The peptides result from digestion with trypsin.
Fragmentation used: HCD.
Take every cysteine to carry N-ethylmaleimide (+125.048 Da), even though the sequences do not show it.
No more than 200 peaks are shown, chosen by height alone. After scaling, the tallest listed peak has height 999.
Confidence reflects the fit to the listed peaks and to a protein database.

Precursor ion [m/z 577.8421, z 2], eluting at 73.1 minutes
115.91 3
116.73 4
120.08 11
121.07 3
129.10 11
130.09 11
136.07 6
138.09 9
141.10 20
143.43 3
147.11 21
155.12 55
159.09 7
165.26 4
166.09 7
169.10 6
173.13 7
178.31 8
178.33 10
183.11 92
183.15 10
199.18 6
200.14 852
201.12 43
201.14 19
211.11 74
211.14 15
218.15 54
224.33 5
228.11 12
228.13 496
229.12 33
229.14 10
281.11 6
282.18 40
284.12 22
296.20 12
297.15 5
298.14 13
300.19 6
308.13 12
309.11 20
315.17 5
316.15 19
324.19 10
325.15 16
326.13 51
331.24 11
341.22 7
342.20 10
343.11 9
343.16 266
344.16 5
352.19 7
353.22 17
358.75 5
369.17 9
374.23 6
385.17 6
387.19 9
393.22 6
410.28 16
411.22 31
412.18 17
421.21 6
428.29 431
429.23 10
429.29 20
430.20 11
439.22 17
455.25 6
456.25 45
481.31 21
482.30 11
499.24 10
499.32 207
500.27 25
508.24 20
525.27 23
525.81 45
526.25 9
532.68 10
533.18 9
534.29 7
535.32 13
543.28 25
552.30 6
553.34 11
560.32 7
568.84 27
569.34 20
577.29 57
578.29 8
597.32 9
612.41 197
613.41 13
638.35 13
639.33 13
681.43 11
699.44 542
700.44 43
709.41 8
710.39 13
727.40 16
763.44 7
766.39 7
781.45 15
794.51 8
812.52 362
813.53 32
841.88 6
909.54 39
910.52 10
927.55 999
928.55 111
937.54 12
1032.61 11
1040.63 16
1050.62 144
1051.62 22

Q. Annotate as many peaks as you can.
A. y9 at 927.55, a2 at 200.14, y7 at 699.44, b2 at 228.13, y4 at 428.29, y8 at 812.52, b3 at 343.16, y5 at 499.32, y6 at 612.41, y9 M+1 at 928.55, b2-NH3 at 211.11, y2 at 218.15, b3-NH3 at 326.13, b4 at 456.25, y7 M+1 at 700.44, y2-NH3 at 201.12, LAP internal at 282.18, y9-H2O at 909.54, LD internal at 229.12, y8 M+1 at 813.53, prec-H2O²⁺ at 568.84, b5 at 543.28, b5-H2O at 525.27, y1 at 147.11, y4 M+1 at 429.29, AP-CO internal at 141.10, a2 M+1 at 201.14, DLS internal at 316.15, b4-NH3 at 439.22, APLA internal at 353.22, b3-H2O at 325.15, y4-H2O at 410.28, y10 at 1040.63, b7 at 727.40, PL internal at 211.14, b6-NH3 at 639.33, b6-H2O at 638.35, y6 M+1 at 613.41, DLS-H2O internal at 298.14, b9 at 937.54, y5-NH3 at 482.30, y7-H2O at 681.43, y1-H2O at 129.10, y3 at 331.24, y1-NH3 at 130.09, PL-CO internal at 183.15, LDLS internal at 429.23, y9-NH3 at 910.52, LDL internal at 342.20, b2 M+1 at 229.14, b5-NH3 at 526.25, y8-H2O at 794.51, y7-H2O²⁺ at 341.22, AP internal at 169.10, b3 M+1 at 344.16, a3 at 315.17

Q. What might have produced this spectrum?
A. NLDLSLAPLAK 99%